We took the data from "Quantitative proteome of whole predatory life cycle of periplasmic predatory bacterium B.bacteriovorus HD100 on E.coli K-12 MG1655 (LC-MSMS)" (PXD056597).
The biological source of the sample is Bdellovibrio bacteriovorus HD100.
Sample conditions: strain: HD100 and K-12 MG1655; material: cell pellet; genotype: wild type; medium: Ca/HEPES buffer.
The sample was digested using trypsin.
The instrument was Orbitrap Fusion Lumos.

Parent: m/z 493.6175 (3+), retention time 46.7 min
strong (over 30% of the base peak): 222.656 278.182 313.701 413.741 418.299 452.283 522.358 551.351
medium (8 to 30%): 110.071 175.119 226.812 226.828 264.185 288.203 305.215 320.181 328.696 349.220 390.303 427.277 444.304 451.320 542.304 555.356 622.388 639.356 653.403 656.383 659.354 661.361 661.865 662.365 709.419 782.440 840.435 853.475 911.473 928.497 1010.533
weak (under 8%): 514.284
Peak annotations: 222.66 (y3^2), 551.35 (b2), 452.28 (b1), 175.12 (y1), 444.30 (y3), 639.36 (y5-17), 328.70 (y5^2), 622.39 (b3), 427.28 (y3-17), 911.47 (y8-17), 709.42 (b4), 656.38 (y5), 305.22 (whole tag), 542.30 (y4-17), 1010.53 (y9-17), 840.44 (y7-17), 928.50 (y8), 320.18 (y5-17^2), 514.28 (y9^2)
What it could be:
1. [+304.2071]-FVASNPDIRR - near certain